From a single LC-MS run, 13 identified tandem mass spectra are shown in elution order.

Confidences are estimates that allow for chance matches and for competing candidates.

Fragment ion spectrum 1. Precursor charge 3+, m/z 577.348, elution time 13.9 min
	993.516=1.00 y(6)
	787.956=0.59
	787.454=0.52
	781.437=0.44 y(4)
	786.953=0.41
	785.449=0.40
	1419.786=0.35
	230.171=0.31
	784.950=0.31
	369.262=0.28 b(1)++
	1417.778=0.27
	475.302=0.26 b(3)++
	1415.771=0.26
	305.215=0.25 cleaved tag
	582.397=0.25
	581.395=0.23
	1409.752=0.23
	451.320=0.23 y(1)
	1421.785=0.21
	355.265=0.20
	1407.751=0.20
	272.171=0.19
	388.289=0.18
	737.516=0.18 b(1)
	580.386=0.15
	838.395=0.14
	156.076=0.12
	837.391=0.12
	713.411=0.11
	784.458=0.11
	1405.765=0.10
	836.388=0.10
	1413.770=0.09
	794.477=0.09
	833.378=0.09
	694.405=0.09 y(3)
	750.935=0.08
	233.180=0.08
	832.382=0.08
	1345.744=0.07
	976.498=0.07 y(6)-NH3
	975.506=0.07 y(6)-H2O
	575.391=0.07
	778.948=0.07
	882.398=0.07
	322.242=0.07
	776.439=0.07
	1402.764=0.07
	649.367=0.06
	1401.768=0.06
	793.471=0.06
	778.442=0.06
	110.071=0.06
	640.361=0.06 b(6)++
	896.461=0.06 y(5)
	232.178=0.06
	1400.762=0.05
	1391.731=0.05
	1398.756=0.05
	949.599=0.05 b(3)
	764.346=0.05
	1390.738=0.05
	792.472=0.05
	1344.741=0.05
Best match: (+304.21)-K(+304.21)PDSNEK(+304.21) (high, 99%)

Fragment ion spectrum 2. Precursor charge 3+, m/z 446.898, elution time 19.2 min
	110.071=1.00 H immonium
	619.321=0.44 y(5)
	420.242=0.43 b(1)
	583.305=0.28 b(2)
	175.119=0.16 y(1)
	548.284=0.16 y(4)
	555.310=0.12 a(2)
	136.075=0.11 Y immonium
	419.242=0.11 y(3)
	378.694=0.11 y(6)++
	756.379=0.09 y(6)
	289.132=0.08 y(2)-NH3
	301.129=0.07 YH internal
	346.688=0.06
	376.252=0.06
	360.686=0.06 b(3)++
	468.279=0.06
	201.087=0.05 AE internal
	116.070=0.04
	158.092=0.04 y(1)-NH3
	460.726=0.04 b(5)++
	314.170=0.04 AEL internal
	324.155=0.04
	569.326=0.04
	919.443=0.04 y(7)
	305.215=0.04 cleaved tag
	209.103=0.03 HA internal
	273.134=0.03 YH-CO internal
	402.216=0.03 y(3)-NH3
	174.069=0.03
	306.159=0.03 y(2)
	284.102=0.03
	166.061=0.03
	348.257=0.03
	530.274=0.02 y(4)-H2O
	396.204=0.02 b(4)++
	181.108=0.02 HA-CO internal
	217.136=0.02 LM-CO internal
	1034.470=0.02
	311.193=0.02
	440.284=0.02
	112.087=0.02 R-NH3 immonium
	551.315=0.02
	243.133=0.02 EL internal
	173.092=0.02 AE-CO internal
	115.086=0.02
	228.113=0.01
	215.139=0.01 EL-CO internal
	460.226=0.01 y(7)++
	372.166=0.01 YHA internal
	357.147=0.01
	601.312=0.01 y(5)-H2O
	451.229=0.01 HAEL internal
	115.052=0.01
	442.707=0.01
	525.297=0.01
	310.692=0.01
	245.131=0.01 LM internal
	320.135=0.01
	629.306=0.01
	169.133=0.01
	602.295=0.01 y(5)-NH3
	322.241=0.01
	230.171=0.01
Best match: (+304.21)-DYHAELMR (high, 99%)

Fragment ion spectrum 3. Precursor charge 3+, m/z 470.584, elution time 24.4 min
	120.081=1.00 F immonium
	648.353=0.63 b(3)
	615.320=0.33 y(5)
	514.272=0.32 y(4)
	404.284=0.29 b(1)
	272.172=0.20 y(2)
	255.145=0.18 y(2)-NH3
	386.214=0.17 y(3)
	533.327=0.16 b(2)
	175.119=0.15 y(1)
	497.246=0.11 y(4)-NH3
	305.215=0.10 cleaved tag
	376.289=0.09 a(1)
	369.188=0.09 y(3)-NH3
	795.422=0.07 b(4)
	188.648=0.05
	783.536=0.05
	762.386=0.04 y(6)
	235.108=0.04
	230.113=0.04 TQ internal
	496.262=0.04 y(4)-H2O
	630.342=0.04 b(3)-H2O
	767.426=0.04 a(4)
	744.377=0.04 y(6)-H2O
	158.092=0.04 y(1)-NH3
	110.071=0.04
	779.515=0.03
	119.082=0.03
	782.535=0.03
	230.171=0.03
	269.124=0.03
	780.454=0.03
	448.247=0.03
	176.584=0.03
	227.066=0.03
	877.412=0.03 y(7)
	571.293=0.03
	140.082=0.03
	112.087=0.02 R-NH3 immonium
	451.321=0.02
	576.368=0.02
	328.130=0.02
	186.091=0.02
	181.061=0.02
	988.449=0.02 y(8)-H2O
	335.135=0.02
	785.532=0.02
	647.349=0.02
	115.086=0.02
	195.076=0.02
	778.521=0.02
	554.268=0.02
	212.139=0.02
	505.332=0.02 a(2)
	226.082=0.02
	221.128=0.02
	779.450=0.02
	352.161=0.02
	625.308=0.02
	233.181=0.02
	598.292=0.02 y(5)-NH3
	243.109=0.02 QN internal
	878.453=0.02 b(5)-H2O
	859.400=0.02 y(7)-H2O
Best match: (+304.21)-VEDFTQNPR (high, 99%)

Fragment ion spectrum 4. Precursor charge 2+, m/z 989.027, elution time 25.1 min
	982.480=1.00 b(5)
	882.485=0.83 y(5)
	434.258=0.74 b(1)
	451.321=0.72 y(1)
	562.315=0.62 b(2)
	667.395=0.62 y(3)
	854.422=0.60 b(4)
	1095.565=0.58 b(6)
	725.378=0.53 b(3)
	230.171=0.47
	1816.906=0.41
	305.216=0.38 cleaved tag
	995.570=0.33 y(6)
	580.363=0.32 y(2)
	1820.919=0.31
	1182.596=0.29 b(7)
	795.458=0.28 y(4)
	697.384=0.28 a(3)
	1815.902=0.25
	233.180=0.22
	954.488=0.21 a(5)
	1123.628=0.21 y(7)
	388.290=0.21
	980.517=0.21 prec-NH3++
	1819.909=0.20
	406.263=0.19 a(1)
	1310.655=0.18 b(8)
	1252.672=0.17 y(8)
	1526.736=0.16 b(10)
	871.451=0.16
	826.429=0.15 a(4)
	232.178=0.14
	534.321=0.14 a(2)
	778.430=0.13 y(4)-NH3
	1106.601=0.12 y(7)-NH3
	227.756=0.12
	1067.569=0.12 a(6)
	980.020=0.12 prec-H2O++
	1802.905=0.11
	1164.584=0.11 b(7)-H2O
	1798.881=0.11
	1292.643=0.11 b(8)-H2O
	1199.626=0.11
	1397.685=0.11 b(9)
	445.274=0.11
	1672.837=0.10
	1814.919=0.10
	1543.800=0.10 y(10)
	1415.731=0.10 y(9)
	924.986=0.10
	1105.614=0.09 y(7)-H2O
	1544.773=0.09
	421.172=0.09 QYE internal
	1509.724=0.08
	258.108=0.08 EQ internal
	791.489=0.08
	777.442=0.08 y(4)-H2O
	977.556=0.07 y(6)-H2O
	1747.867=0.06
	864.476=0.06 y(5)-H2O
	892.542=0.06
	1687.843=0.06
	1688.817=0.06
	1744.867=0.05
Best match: (+304.21)-EQYEQLSQSEK(+304.21) (high, 99%)

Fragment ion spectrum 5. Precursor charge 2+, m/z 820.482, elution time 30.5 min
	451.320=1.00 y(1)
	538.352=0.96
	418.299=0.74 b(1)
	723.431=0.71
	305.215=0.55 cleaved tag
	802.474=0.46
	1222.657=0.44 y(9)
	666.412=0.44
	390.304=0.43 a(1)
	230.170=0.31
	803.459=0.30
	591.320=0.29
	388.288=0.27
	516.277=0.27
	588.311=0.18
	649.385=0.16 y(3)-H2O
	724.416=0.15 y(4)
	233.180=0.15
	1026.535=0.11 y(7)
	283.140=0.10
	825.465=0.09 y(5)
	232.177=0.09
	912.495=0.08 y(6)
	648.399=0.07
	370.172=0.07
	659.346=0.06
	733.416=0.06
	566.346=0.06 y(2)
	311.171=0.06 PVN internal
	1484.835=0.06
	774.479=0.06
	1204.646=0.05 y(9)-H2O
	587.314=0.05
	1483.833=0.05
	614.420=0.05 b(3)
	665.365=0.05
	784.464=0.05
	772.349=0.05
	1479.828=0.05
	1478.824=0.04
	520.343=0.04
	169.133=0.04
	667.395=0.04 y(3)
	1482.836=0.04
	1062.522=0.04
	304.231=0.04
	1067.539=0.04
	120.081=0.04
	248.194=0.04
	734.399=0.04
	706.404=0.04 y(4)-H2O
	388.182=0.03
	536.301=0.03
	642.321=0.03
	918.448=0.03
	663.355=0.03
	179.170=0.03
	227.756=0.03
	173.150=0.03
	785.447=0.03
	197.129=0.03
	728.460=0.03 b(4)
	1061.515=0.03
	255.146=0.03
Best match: (+304.21)-IPVNSTGTDK(+304.21) (high, 99%)

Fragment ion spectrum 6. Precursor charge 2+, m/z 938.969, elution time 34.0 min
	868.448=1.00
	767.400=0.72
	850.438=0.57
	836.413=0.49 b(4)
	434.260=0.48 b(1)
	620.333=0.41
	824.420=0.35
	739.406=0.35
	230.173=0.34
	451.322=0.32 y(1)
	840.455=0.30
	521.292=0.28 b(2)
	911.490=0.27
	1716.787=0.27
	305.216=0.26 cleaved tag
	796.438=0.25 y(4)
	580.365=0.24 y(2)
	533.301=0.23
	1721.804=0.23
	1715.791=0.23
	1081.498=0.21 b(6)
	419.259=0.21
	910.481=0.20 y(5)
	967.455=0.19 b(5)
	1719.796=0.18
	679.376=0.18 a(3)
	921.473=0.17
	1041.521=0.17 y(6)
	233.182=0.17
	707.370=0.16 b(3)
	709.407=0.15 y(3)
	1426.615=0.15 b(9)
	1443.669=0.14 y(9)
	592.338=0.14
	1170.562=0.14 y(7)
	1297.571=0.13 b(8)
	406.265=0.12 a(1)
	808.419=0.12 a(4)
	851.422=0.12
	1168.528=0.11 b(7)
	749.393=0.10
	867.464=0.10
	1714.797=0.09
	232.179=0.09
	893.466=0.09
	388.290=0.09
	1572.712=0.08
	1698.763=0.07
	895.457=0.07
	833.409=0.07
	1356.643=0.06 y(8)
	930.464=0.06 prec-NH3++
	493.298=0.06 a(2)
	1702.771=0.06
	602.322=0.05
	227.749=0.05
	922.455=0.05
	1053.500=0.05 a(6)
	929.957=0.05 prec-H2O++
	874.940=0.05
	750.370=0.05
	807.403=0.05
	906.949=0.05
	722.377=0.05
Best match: (+304.21)-ESWEMNSEEK(+304.21) (high, 99%)

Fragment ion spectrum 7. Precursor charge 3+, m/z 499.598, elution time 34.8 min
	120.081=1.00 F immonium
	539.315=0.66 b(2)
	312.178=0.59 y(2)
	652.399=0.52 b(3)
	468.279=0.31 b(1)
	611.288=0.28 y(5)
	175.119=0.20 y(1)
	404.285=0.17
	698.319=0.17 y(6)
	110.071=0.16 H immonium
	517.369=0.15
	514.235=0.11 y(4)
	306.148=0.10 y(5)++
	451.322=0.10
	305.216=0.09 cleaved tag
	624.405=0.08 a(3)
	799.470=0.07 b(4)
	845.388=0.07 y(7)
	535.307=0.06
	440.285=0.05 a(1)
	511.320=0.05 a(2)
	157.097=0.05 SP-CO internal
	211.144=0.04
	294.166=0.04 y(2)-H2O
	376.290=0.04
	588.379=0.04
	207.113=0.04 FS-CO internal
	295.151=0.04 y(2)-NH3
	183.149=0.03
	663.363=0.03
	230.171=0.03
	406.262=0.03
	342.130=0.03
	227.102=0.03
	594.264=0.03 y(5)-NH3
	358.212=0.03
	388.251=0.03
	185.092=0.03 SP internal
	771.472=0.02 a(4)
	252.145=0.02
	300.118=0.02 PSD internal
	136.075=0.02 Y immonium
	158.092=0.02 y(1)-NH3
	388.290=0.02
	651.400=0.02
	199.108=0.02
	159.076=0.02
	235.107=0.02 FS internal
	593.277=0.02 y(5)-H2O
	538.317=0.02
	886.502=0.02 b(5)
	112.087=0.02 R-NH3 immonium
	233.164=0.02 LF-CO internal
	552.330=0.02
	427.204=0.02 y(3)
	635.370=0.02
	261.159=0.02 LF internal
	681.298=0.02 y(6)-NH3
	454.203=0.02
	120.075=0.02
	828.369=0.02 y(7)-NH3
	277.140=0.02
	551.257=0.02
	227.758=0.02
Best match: (+304.21)-YALFSPSDHR (high, 99%)

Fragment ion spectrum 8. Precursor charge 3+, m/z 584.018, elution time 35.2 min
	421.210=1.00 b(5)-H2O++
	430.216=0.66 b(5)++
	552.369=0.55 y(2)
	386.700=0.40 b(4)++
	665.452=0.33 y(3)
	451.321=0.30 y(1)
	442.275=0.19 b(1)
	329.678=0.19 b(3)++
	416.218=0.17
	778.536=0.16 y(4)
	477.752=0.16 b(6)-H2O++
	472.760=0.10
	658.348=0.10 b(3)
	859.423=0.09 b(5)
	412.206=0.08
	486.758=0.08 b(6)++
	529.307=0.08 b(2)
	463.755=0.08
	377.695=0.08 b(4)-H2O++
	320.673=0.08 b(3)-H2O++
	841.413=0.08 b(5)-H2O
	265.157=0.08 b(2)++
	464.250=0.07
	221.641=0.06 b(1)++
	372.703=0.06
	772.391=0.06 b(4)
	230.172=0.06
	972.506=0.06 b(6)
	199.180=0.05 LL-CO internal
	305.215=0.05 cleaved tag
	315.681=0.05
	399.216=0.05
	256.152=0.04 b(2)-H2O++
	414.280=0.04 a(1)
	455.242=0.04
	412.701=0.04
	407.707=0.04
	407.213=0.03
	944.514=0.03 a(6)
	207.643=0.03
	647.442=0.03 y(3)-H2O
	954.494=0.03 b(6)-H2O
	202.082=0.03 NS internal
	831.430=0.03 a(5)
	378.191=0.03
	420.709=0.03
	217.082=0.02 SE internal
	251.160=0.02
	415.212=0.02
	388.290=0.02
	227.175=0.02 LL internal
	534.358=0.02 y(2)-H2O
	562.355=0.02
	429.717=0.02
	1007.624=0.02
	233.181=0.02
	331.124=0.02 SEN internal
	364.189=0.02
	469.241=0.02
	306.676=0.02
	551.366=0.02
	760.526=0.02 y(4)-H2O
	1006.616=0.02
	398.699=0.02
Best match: (+304.21)-HSENSLLLTK(+304.21) (high, 99%)

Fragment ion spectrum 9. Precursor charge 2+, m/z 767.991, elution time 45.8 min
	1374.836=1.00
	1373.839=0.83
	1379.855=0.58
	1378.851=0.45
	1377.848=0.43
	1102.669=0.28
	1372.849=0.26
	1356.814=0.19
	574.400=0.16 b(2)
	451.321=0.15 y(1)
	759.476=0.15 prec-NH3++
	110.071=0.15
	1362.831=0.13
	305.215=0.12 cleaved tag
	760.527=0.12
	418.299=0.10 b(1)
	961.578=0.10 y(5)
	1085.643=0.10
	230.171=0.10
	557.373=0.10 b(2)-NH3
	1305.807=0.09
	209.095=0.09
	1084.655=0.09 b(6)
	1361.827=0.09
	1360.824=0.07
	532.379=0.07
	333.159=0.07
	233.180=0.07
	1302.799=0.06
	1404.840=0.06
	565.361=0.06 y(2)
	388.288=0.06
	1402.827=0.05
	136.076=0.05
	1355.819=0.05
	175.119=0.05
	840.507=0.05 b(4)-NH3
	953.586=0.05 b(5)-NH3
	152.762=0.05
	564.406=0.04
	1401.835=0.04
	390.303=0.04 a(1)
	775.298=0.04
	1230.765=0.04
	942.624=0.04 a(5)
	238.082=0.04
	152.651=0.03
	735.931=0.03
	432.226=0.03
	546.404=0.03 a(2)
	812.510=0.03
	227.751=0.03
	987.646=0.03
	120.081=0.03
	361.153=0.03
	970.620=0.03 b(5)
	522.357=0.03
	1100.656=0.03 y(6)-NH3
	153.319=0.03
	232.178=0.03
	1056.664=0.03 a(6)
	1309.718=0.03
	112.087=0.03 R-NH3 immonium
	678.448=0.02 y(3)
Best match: (+304.21)-IRPWINK(+304.21) (fairly high, 95%)

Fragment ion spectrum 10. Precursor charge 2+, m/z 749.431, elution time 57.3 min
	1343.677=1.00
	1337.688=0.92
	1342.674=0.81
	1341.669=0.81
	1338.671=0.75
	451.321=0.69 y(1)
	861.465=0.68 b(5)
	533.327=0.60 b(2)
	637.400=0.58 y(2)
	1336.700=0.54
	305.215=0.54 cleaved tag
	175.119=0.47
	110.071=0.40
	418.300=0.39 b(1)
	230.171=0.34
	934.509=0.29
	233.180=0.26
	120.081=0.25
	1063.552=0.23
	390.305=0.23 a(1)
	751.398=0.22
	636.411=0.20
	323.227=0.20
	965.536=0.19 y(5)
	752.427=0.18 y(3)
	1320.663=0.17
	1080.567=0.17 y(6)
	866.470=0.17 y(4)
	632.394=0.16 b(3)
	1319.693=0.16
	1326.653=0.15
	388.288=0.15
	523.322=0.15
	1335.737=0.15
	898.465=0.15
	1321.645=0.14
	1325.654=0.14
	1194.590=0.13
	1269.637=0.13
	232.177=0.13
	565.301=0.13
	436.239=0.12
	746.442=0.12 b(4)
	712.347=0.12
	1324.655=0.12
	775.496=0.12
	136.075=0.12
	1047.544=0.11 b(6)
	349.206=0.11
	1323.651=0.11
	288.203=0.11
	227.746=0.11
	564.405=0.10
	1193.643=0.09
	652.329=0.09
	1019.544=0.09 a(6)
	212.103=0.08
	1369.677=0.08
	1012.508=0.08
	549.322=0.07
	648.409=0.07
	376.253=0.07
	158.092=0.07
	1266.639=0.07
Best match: (+304.21)-IDVNDWK(+304.21) (high, 99%)

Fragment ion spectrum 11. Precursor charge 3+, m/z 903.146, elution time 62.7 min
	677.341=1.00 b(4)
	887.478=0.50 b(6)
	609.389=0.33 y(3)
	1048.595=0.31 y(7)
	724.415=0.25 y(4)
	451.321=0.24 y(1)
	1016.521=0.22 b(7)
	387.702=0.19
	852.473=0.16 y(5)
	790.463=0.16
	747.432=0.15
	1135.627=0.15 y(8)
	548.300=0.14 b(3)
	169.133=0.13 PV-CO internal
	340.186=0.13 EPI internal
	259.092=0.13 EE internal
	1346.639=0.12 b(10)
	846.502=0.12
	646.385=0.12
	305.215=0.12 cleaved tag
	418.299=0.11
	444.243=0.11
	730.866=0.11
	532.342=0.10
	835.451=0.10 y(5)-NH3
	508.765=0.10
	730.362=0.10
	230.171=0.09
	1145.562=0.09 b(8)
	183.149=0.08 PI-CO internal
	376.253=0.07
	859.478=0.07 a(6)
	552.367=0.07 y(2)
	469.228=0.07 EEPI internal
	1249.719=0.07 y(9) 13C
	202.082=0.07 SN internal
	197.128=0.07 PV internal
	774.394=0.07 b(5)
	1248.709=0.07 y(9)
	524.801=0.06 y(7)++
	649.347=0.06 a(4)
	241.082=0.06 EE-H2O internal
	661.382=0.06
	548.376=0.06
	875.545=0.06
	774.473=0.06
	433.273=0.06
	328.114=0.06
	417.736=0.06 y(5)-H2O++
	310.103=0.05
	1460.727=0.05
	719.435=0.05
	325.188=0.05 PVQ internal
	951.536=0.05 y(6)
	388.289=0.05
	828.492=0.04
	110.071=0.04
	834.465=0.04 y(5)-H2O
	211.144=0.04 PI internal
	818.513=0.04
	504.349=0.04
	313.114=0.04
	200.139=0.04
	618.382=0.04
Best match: (+304.21)-GGEEPIEESNILSPVQDGTK(+304.21) (high, 99%)

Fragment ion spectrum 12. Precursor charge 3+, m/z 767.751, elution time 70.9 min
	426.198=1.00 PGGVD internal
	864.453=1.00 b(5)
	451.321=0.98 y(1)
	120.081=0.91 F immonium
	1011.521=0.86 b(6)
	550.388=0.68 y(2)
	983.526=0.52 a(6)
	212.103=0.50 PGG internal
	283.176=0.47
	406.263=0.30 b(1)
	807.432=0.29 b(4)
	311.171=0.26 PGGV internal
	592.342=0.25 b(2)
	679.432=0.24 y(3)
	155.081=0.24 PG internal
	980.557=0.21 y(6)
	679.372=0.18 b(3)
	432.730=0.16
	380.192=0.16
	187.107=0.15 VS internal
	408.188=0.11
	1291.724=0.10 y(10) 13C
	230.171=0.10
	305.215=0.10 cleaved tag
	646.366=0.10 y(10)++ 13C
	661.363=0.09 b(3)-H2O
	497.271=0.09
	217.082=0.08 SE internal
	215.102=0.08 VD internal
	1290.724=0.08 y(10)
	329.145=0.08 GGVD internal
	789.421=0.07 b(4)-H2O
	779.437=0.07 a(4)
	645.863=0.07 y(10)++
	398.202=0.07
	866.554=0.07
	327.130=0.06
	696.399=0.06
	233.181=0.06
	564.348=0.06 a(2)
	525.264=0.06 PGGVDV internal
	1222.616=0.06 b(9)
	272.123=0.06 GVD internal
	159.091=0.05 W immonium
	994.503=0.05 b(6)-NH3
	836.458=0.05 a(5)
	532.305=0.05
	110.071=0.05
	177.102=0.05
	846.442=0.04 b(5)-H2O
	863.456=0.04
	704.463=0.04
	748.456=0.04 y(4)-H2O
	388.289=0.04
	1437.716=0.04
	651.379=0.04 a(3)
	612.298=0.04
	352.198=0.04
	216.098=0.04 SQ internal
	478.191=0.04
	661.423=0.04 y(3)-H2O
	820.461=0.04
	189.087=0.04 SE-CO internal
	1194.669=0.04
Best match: (+304.21)-TWSQGFPGGVDVSEVK(+304.21) (high, 99%)

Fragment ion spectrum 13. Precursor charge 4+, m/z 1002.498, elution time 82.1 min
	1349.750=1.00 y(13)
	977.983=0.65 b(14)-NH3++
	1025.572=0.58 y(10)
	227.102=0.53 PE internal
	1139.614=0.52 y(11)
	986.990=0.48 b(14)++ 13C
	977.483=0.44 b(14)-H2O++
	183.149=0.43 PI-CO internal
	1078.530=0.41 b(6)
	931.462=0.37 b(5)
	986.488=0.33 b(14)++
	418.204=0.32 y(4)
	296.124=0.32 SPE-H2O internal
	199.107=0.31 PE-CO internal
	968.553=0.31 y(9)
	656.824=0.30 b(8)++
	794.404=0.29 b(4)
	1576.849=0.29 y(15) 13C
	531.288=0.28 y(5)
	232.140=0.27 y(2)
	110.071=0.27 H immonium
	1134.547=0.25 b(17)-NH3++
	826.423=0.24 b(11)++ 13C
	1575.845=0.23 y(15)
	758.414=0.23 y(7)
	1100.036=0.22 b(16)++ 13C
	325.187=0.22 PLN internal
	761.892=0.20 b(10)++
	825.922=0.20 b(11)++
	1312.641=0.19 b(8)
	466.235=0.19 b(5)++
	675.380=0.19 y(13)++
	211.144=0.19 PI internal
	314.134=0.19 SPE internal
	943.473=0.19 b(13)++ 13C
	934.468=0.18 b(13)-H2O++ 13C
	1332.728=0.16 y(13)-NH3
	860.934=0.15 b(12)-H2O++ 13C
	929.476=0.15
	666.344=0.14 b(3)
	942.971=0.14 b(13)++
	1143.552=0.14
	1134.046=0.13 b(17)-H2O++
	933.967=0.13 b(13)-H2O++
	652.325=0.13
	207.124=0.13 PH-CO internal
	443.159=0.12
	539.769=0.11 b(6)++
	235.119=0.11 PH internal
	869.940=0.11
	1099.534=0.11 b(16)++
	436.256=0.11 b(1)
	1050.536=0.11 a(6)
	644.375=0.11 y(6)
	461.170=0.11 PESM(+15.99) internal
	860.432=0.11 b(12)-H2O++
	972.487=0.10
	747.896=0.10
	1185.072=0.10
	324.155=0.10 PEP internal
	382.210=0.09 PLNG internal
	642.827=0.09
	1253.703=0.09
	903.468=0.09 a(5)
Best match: (+304.21)-MTEQHFPHPIQSFSPESM(+15.99)PEPLNGPINILGEGR (high, 99%)

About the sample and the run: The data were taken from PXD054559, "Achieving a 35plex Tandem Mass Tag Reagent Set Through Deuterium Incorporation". Derived from Homo sapiens. Experimental condition: material: cells. Cleavage enzyme: trypsin. The peptide ions were fragmented by HCD.